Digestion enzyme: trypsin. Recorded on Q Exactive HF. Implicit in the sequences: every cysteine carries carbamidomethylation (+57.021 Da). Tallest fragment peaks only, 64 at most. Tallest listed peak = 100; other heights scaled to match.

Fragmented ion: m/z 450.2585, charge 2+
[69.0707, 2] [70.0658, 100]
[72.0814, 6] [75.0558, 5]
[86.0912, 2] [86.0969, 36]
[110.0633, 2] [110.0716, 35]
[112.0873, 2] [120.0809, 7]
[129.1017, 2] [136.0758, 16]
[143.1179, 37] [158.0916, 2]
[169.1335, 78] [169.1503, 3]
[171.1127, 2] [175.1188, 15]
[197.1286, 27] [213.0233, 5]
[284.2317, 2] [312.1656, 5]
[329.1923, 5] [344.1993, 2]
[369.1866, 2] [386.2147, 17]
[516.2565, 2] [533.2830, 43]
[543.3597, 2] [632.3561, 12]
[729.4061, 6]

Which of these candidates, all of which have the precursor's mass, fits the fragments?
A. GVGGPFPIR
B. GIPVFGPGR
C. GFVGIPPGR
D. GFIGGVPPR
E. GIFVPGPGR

Answer: B

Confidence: 0.99
Peak labels: y1 = 175.12, y3 = 329.19, y4 = 386.21, y5 = 533.28, y6 = 632.36, y7 = 729.41, b2 = 171.11, y1-NH3 = 158.09, y3-NH3 = 312.17, y4-NH3 = 369.19, y5-NH3 = 516.26, a2 = 143.12, internal PV-CO = 169.13, internal PV = 197.13, internal PVF = 344.20, immonium P = 70.07, immonium V = 72.08, immonium L/I = 86.10, immonium R-NH3 = 112.09, immonium F = 120.08